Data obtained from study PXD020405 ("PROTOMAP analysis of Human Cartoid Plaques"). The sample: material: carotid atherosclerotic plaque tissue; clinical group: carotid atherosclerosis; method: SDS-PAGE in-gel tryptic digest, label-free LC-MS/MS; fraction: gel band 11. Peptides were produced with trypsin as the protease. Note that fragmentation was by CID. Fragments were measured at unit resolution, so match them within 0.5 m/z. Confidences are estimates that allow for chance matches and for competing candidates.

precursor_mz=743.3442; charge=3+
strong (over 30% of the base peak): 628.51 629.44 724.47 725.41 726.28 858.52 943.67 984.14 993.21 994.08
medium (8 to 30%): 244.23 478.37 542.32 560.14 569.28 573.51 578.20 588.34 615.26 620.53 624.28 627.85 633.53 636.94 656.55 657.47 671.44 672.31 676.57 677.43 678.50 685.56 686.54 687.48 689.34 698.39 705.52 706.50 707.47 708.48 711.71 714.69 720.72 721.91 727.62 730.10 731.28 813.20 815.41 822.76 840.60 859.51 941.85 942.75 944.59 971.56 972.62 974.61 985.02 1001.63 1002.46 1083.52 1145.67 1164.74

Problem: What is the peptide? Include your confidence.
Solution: KC(+57.02)SYTEDAQC(+71.04)IDGTIEVPK
P(correct): 0.90

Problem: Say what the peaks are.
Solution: 993.21 -> b17 2+ | 858.52 -> y8 | 629.44 -> b10 2+ | 984.14 -> b17-H2O 2+ | 943.67 -> b16 2+ | 859.51 -> y8 isotope | 971.56 -> y9 | 686.54 -> y6 | 573.51 -> y10 2+ | 244.23 -> y2 | 1083.52 -> b9 | 542.32 -> b9 2+ | 822.76 -> b14 2+ | 1145.67 -> y10 | 687.48 -> y6 isotope | 972.62 -> y9 isotope | 478.37 -> b8 2+

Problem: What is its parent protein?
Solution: Beta-2-glycoprotein 1 (APOH, P02749), residues 306 to 324.